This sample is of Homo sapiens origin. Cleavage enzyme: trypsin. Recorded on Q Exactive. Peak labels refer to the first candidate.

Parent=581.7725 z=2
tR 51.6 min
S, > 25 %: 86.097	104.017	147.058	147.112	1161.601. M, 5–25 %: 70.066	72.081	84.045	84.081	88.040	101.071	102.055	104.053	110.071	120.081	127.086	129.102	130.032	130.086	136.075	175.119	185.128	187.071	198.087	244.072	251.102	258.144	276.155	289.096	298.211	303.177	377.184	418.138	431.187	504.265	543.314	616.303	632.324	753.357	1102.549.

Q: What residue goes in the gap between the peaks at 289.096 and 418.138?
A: The step is 129.042; glutamate (E) has residue mass 129.043 and matches it.

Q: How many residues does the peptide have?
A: A total of 9 residues.

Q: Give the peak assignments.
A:
y1	147.112
y2	276.155
y4	504.265
y5	632.324
b2	289.096
b3	418.138
y1-H2O	129.102
y1-NH3	130.086
y2-H2O	258.144
a1	147.058
Imm-E-H2O	84.045
Imm-K-NH3	84.081
Imm-L/I	86.097
Imm-D	88.040
Imm-Q	101.071
Imm-E	102.055

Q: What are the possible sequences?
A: C[Propionamide]NELQDIEK (0.99)

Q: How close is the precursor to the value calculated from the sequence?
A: Error -2.7 ppm vs. calculated m/z 581.7741.

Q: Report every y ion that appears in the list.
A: y1, y2, y4 and y5.

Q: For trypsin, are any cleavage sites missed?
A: Zero.